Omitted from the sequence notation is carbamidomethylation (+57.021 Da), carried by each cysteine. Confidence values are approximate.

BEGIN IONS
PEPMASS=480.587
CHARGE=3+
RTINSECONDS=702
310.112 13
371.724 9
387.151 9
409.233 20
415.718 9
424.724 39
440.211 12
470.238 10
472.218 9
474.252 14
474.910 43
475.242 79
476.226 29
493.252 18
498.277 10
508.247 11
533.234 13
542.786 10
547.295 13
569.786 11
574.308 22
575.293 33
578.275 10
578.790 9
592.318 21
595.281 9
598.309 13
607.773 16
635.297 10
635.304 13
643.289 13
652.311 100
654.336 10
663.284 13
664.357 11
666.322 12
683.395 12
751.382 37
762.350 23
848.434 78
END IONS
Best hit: QVQHVPVNEHPR
Reliability: almost certain, 99%
Modified residues: none; Calculated mass: 1438.7429 Da; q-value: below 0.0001; Measured neutral mass: 1438.739 Da; Stretches of unproven order: Q1-Q3, N8-E9, H10-R12
Interpreted peaks:
  409.233 y3
  415.718 y7-H2O^2+
  424.724 y7^2+
  440.211 int(PVNE)
  474.252 y8^2+
  474.910 prec-NH3^3+
  475.242 b4-H2O
  476.226 b4-NH3
  493.252 b4
  542.786 y9^2+
  574.308 b5-H2O
  575.293 b5-NH3
  592.318 b5
  598.309 y10-NH3^2+
  635.297 y5-NH3
  652.311 y5
  751.382 y6
  848.434 y7

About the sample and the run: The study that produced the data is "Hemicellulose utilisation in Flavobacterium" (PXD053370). Organism: Flavobacterium sp. F52. Sample conditions: strain: DSM2064 (UW101); material: whole cells; medium: minimal A medium with xyloglucan. The digest was prepared with trypsin. Instrument = Orbitrap Fusion.